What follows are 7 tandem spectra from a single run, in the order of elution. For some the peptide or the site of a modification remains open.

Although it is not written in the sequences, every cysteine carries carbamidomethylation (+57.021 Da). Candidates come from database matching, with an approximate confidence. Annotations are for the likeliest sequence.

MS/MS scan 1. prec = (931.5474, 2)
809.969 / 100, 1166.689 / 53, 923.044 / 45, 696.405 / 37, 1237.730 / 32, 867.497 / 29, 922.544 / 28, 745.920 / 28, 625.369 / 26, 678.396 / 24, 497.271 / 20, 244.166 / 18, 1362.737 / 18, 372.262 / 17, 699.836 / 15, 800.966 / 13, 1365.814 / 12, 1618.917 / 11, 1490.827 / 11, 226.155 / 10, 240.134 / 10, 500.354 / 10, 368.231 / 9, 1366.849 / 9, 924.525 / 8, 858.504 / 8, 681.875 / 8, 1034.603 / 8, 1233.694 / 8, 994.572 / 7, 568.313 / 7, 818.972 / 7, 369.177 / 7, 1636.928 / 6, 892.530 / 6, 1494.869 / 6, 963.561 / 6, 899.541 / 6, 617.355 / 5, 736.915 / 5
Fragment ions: y2 +PK = 244.166 | y3 +K = 372.262 | y4 +K = 500.354 | y9 = 899.541 | y12 +PVA = 1166.689 | y13 +A = 1237.730 | y14 +K = 1365.814 | y15 +E = 1494.869 | y17 +AA = 1636.928 | y17++ = 818.972 | y18++ +P = 867.497 | b2 +KP = 226.155 | b4 +AA = 368.231 | b5 +E = 497.271 | b6 +K = 625.369 | b7 +A = 696.405 | b9 +PV = 892.530 | b10 +A = 963.561 | b11 +A = 1034.603 | b14 +GAA = 1233.694 | b14++ = 617.355 | b15 +E = 1362.737 | b15++ = 681.875 | b16 +K = 1490.827 | b16++ = 745.920 | b17 +K = 1618.917 | b17++ = 809.969 | b18++ +P = 858.504 | b7-H2O = 678.396 | b16-H2O++ = 736.915 | b17-H2O++ = 800.966 | parent-H2O++ = 922.544 | parent-NH3++ = 923.044 | PAA internal = 240.134 | PAAE internal = 369.177 | PAAEKA internal = 568.313
ID: KPAAEKAPVAAGAAEKKPK
Match confidence: 99%
Close rivals: nothing close
Modifications: none; Chemical formula: C83H144N24O24; Calculated mass: 1861.0785 Da; From protein: Histone H2B (H2b, A2IBL2)

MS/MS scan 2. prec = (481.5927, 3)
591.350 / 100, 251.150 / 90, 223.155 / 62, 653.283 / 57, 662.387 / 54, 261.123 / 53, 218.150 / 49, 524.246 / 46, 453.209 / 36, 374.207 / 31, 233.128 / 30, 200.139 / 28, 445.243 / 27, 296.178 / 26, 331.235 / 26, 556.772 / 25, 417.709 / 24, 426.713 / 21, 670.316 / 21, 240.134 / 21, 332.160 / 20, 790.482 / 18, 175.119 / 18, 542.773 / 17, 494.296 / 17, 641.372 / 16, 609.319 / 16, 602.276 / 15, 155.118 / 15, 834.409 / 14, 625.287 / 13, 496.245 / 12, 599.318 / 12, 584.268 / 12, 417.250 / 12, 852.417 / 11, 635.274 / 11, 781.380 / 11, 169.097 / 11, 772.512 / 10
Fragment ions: y2 +AK = 218.150 | y3 +I = 331.235 | y4 +Y = 494.296 | y5 +P = 591.350 | y5++ = 296.178 | y6 +A = 662.387 | y7 +K = 790.482 | b2 +HL = 251.150 | b4 +SD = 453.209 | b5 +A = 524.246 | b6 +E = 653.283 | b7 +K = 781.380 | b8 +A = 852.417 | b8++ = 426.713 | b10++ +PY = 556.772 | y2-H2O = 200.139 | b6-H2O = 635.274 | b8-H2O = 834.409 | b8-H2O++ = 417.709 | a2 = 223.155 | AP internal = 169.097 | PY-CO internal = 233.128 | PY internal = 261.123 | APY internal = 332.160 | PYI internal = 374.207 | APYI internal = 445.243
ID: HLSDAEKAPYIAK
Match confidence: 99%
Close rivals: nothing close
Modifications: none; Chemical formula: C65H103N17O20; Calculated mass: 1441.7565 Da

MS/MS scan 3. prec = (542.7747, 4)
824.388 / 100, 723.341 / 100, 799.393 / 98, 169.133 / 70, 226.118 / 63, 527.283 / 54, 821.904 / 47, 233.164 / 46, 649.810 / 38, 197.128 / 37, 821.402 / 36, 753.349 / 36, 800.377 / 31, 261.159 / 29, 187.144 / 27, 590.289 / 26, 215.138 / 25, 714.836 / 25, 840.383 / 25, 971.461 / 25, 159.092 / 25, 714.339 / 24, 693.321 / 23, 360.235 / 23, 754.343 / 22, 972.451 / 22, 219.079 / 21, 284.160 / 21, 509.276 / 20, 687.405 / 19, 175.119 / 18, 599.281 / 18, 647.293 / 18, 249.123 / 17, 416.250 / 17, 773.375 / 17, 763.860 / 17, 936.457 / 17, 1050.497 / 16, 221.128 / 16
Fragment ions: y7 = 799.393 | y8 +H = 936.457 | y9 +N = 1050.497 | y10++ +F = 599.281 | y11++ +T = 649.810 | y12++ +F = 723.341 | y14++ +PV = 821.402 | b2 +LT = 215.138 | b5 +SPQ = 527.283 | y10-H2O++ = 590.289 | y12-H2O++ = 714.339 | y12-NH3++ = 714.836 | y13-H2O++ = 763.860 | b2-H2O = 197.128 | b3-H2O = 284.160 | b5-H2O = 509.276 | a2 = 187.144 | FT-CO internal = 221.128 | PQ internal = 226.118 | FT internal = 249.123 | y14++ isotope = 821.904
ID: LTSPQPVFTFNHPEHSTTK
Match confidence: 90%
Close rivals: nothing close
Modifications: none; Chemical formula: C98H146N26O30; Calculated mass: 2167.0698 Da

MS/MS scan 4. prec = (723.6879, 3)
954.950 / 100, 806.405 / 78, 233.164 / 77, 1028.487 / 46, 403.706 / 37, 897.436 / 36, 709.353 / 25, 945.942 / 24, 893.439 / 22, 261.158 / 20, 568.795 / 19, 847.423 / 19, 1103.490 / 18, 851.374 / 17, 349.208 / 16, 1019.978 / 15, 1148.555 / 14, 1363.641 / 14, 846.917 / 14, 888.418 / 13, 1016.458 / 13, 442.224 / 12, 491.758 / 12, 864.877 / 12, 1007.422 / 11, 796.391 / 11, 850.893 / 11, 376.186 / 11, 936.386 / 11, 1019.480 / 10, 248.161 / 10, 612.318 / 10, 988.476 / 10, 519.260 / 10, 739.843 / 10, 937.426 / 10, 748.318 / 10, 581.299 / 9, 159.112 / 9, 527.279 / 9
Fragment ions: y2 +TK = 248.161 | y3 +T = 349.208 | y5 +TM = 581.299 | y7 +GA = 709.353 | y8 +P = 806.405 | y8++ = 403.706 | y9 +S = 893.439 | y14++ = 739.843 | y15++ +L = 796.391 | y16++ +T = 846.917 | y17++ +T = 897.436 | y18++ +D = 954.950 | y19++ +F = 1028.487 | b2 +IF = 261.158 | b3 +D = 376.186 | b10 = 1148.555 | b12 +QS = 1363.641 | y18-H2O++ = 945.942 | y19-H2O++ = 1019.480 | y19-NH3++ = 1019.978 | a2 = 233.164 | y16++ isotope = 847.423
ID: IFDTTLRDGEQSPGATMTTK
Match confidence: 99%
Close rivals: nothing close
Modifications: none; Chemical formula: C91H149N25O34S; Calculated mass: 2168.0419 Da

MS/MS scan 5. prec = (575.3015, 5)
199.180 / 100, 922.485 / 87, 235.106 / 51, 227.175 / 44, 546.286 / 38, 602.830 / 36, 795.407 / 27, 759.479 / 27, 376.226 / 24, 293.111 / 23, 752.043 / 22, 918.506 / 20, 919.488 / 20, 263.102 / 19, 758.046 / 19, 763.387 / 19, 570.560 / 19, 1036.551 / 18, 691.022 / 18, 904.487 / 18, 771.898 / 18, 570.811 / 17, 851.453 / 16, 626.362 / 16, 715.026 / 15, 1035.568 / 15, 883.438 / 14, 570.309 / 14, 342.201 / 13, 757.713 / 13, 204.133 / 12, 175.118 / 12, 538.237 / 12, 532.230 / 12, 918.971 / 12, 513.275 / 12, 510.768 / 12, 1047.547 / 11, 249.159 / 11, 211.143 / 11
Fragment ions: y2 +GK = 204.133 | y7 = 763.387 | y9++ +EK = 510.768 | y10++ +A = 546.286 | y11++ +L = 602.830 | y17++ = 918.971 | y19+++ +PH = 691.022 | y21+++ +EA = 757.713 | y22+++ +L = 795.407 | b2 +LL = 227.175 | b3 +D = 342.201 | b9 = 1036.551 | a2 = 199.180 | DF-CO internal = 235.106 | DF internal = 263.102 | y21+++ isotope = 758.046
ID: LLDFLEAPHAMTSELLAEKEQSSKGK
Match confidence: 90%
Close rivals: nothing close
Modifications: none; Chemical formula: C126H206N32O42S; Calculated mass: 2871.4688 Da

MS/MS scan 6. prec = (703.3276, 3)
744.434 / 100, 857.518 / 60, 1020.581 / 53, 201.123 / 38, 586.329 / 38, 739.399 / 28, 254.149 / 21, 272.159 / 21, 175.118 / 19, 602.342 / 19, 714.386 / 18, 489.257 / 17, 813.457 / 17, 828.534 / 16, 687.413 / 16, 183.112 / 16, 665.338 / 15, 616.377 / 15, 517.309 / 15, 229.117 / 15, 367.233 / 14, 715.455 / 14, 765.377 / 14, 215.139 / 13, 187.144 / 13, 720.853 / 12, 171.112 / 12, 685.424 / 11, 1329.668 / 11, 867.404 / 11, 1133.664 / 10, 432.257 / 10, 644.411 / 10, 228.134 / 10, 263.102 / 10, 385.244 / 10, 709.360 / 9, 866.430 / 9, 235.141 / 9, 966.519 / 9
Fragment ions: y1 +R = 175.118 | y4 +AVS = 432.257 | y6 +NY = 709.360 | a2 = 235.141
ID: YVELFPSSTEDMNYAVSR
Match confidence: 60%
Close rivals: nothing close

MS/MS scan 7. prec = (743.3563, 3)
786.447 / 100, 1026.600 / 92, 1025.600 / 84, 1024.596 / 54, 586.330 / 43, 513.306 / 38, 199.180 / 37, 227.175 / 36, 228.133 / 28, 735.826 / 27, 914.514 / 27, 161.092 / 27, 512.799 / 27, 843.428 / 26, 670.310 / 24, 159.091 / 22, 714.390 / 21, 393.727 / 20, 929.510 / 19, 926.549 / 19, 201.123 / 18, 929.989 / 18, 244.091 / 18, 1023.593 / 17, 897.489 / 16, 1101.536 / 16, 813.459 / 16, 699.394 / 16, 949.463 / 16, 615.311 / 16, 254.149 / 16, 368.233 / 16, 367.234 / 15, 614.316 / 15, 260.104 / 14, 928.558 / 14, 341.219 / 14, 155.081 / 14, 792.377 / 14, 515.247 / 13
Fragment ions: y2 +AA = 161.092 | b9 = 949.463 | b12++ +FDQ = 670.310 | b13++ +M = 735.826 | b14++ +L = 792.377 | W immonium = 159.091
ID: VGQGHGVWQFDQMLLNEGAAA
Match confidence: 90%
Close rivals: nothing close
Modifications: none; Chemical formula: C98H146N28O30S; Calculated mass: 2227.0480 Da; From protein: Ferritin-1, chloroplastic (FER1, Q8RX97)

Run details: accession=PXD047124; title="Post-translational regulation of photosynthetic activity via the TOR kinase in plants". Species sampled: Nicotiana benthamiana. Experimental condition: material: leaf; treatment: vehicle (DMSO). The digestion used trypsin. MS/MS on Q Exactive, fragmentation by HCD.